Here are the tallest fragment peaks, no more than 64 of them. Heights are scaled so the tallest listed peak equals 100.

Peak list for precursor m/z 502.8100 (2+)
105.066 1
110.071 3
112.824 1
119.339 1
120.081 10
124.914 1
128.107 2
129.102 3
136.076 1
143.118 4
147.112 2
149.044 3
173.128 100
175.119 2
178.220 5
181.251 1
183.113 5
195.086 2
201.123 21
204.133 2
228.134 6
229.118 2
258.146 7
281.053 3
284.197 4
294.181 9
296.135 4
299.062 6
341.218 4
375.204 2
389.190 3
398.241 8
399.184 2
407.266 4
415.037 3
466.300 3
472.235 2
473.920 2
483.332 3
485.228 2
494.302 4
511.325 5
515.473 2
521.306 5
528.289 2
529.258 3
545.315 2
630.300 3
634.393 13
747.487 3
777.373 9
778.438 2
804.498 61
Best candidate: SIGILNIFK
Probability: 99%
Formula: C48H81N11O12
Calculated monoisotopic mass: 1003.6066 Da
Precursor error: -1.2 ppm
Matched intensity: 74%
Observed mass: 1003.605 Da
Order taken from the database: S1-I2
Peak identities:
- imm(F), 120.081
- y1-H2O, 129.102
- y1, 147.112
- a2, 173.128
- b2-H2O, 183.113
- b2, 201.123
- internal LN, 228.134
- b3, 258.146
- internal IGI, 284.197
- y2, 294.181
- internal ILN, 341.218
- internal NIF, 375.204
- internal GILN, 398.241
- y3, 407.266
- b5-H2O, 466.300
- precursor-NH3 2+, 494.302
- y4, 521.306
- y5, 634.393
- y7, 804.498

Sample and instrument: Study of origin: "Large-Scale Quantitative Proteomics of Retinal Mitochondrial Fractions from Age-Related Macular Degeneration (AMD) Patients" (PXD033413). organism=Homo sapiens. Sample details: material: retinal pigment epithelium, organelle-enriched fraction; clinical group: no AMD (Minnesota Grading System stage 1). The protease here was trypsin. Which instrument? Orbitrap Fusion Lumos.